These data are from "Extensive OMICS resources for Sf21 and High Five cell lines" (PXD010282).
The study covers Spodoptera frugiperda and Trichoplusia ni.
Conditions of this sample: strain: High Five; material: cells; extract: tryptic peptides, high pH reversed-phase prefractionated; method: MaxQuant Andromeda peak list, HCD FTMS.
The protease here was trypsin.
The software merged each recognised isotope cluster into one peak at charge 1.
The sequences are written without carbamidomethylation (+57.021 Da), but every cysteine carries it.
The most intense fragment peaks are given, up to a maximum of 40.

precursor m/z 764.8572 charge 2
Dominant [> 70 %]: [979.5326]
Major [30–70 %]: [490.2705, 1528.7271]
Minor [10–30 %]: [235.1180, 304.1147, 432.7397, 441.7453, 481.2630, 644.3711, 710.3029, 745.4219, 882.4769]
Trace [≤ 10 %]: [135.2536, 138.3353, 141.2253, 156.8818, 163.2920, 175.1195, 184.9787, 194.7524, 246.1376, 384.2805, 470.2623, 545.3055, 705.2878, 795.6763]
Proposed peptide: TSDMDPHTVEQLR
P(correct): 99%
Elemental formula: C62H101N19O24S; Explained intensity: 65%; Protein's organism: Trichoplusia ni; Measured neutral mass: 1527.700 Da; Residues the ladder does not order: T1-D3, M4-D5, E10-L12
Peak assignments: 175.1195 [y1], 235.1180 [internal PH], 304.1147 [b3], 432.7397 [y7-H2O(2+)], 441.7453 [y7(2+)], 470.2623 [internal VEQL], 481.2630 [y8-H2O(2+)], 490.2705 [y8(2+)], 545.3055 [y4], 644.3711 [y5], 745.4219 [y6], 882.4769 [y7], 979.5326 [y8]